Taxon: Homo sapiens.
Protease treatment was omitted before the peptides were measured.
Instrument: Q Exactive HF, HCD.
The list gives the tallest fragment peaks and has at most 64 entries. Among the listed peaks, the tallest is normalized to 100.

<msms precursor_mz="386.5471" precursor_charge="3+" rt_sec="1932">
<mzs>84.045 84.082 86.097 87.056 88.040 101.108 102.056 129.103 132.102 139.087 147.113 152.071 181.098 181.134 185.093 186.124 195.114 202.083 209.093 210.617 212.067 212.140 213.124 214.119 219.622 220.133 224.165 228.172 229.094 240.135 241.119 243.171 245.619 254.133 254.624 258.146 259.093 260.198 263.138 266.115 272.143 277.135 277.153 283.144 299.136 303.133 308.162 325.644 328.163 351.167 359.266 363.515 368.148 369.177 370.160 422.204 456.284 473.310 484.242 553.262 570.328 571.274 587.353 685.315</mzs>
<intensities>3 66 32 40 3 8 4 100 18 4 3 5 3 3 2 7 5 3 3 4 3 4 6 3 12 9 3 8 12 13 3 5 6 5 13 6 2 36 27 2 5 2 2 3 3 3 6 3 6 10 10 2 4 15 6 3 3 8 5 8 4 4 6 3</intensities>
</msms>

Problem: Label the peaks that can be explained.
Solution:
132.102,y1 +L
260.198,y2 +K
359.266,y3 +V
473.310,y4 +N
587.353,y5 +N
258.146,b2 +KE
484.242,b4 +EP
571.274,b5 +S
685.315,b6 +N
243.171,y2-17
456.284,y4-17
570.328,y5-17
240.135,b2-18
241.119,b2-17
369.177,b3-18
370.160,b3-17
185.093,b3-18(2+)
553.262,b5-18
277.135,b5-18(2+)
101.108,a1
299.136,int. PSN
328.163,int. NNV
84.045,imm(E-18)
84.082,imm(K-17)
86.097,imm(L/I)
87.056,imm(N)
102.056,imm(E)

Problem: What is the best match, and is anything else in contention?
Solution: {"KEEPSNNVKL": 0.99}

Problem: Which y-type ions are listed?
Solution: y1, y2, y3, y4 and y5.

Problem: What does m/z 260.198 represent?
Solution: You are looking at y2 at m/z 260.198, which corresponds to the last 2 residues (KL), charge 1+.

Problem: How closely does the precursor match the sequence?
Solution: The calculated value is m/z 386.5435, and the resulting error is +9.2 ppm.

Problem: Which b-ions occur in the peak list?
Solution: b2, b4, b5 and b6.